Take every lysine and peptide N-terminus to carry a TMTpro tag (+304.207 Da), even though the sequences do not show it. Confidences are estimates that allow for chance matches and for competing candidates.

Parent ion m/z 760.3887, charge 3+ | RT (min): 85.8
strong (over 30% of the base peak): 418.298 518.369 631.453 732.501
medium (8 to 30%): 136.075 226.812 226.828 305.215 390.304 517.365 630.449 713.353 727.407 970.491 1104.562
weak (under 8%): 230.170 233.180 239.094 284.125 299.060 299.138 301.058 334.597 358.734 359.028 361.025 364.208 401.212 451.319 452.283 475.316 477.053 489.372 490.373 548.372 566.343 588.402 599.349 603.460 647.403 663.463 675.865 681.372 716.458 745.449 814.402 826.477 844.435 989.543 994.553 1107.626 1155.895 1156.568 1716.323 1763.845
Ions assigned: y1 +K (451.319), y2 +S[Formyl] (566.343), y3 +D (681.372), y4 +Y (844.435), b1 +F (452.283), b2 +F (599.349), b3 +Q (727.407), b4 +V (826.477), b5 +Y (989.543), b6 +D (1104.562), imm. Y (136.075), intact tag (305.215)
Ranked matches:
  FFQVYDPAYYDS[Formyl]K [40%]
  none of these [60%]

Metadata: The peptides come from proteins digested with trypsin. Run on Orbitrap Fusion Lumos.